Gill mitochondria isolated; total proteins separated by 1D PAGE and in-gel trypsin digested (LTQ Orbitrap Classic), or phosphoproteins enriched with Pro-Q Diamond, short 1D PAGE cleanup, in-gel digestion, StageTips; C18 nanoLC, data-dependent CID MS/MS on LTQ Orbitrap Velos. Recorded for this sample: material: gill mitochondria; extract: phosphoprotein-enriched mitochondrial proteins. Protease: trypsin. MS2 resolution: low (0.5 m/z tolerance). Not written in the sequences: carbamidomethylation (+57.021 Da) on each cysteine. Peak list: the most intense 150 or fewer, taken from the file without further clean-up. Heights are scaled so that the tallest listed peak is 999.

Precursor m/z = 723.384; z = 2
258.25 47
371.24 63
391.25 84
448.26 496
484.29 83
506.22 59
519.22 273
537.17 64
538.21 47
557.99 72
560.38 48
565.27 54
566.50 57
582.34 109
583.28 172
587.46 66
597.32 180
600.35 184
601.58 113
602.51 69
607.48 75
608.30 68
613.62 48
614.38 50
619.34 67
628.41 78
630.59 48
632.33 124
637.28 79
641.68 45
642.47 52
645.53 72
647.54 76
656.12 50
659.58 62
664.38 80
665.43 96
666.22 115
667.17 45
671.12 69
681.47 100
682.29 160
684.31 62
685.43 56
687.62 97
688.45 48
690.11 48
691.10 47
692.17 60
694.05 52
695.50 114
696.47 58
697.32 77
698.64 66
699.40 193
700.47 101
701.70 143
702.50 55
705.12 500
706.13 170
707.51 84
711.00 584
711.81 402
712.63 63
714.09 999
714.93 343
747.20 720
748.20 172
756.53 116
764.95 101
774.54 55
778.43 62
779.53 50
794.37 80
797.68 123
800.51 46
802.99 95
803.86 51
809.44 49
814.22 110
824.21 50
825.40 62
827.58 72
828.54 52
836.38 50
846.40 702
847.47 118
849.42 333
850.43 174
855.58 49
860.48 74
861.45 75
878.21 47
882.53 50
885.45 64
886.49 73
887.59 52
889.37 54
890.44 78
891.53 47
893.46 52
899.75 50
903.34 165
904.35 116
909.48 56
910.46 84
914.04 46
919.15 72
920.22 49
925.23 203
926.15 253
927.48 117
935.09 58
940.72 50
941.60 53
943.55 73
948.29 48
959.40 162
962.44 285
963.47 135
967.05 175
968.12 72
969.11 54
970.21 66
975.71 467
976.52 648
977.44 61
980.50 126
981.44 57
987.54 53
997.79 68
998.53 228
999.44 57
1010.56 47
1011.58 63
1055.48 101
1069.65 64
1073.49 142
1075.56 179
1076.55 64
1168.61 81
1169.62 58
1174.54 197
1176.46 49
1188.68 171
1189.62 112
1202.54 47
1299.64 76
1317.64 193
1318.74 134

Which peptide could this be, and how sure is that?
* TAVTNLVDLAGSER (99%)

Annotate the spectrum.
714.09 p-H2O²⁺, 747.20 y7, 846.40 y8, 448.26 y4, 519.22 y5, 998.53 b10, 1174.54 y11, 699.40 b7, 600.35 b6, 748.20 y7 iso1, 583.28 b6-NH3, 959.40 y9, 682.29 b7-NH3, 1073.49 y10, 980.50 b10-H2O, 632.33 y6, 847.47 y8 iso1, 927.48 b9, 582.34 b6-H2O, 1055.48 b11 or y10-H2O, 700.47 b7 iso1, 910.46 b9-NH3, 391.25 y3, 999.44 b10 iso1, 909.48 b9-H2O

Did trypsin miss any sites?
Missed cleavages: none.

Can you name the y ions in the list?
y3, y4, y5, y6, y7, y8, y9, y10 and y11.

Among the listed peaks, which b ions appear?
b6, b7, b9 and b10.

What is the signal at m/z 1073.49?
The ion y10 accounts for m/z 1073.49: the last 10 residues (NLVDLAGSER), charge 1+.